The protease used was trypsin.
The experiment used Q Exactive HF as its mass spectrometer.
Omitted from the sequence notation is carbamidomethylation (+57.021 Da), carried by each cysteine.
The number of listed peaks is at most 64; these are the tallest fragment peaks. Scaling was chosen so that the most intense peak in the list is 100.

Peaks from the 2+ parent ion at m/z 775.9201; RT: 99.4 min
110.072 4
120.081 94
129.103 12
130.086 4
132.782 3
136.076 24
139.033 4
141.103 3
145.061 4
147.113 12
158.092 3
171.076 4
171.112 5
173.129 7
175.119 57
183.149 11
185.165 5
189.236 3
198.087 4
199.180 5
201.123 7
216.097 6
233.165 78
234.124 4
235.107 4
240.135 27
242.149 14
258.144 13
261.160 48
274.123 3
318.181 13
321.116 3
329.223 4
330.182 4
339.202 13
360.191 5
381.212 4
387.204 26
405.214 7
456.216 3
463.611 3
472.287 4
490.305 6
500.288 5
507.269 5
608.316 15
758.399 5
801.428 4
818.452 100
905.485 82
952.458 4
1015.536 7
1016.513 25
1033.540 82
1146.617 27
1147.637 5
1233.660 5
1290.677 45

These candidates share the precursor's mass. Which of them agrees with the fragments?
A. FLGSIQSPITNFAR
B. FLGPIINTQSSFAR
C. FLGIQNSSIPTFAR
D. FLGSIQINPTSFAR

Answer: A
Matched fragment ions of the b and y series: 12 for A, 5 for B, 5 for C and 9 for D.

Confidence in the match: very high, 99%
Ion assignments:
- 120.081: immonium F
- 145.061: internal-GS
- 158.092: y1-NH3
- 171.112: internal-LG
- 173.129: internal-SI-CO
- 175.119: y1
- 198.087: internal-QS-H2O
- 201.123: internal-SI
- 216.097: internal-QS
- 233.165: a2
- 240.135: internal-LGS-H2O
- 242.149: internal-IQ
- 258.144: internal-LGS
- 261.160: b2
- 318.181: b3
- 387.204: b4-H2O
- 405.214: b4
- 500.288: b5-H2O
- 507.269: y4
- 608.316: y5
- 801.428: y7-NH3
- 818.452: y7
- 905.485: y8
- 1015.536: y9-H2O
- 1016.513: y9-NH3
- 1033.540: y9
- 1146.617: y10
- 1147.637: y10 isotope
- 1233.660: y11
- 1290.677: y12